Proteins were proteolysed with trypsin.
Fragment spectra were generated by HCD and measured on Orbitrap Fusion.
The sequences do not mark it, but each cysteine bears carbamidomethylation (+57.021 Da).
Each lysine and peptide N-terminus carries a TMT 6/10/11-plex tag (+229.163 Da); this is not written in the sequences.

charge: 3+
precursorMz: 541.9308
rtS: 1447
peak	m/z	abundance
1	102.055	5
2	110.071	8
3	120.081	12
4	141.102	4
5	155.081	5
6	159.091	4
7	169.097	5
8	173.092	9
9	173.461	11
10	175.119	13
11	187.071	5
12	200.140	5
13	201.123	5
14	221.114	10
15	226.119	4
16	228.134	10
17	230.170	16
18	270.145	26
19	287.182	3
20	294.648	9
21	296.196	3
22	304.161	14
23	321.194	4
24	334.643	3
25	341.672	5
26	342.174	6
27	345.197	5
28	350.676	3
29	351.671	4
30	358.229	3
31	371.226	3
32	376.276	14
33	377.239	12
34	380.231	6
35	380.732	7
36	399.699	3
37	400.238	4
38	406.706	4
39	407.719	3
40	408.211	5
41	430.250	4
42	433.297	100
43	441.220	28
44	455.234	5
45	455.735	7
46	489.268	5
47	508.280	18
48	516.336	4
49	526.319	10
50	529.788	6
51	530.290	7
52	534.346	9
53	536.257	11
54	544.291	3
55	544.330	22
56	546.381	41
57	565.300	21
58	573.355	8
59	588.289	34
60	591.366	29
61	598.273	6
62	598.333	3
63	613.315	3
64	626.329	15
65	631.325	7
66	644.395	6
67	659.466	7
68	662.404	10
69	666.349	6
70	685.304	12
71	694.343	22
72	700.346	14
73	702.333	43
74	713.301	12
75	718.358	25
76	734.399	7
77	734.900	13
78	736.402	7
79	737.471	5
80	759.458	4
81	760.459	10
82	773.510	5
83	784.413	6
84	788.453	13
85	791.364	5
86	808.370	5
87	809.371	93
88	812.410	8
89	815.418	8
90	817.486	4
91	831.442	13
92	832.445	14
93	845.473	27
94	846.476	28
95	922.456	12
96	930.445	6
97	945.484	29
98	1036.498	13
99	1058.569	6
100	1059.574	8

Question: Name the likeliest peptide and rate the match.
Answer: FMGEDLNFHER
Conf.: very strong

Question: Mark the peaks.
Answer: 175.119 y1, 304.161 y2, 441.220 y3, 221.114 y3++, 588.289 y4, 294.648 y4++, 702.333 y5, 351.671 y5++, 815.418 y6, 408.211 y6++, 930.445 y7, 377.239 b1, 508.280 b2, 565.300 b3, 694.343 b4, 809.371 b5, 922.456 b6, 1036.498 b7, 685.304 y5-NH3, 399.699 y6-NH3++, 791.364 b5-H2O, 666.349 a4, 536.257 p-NH3+++, 102.055 imm E, 110.071 imm H, 120.081 imm F, 230.170 whole tag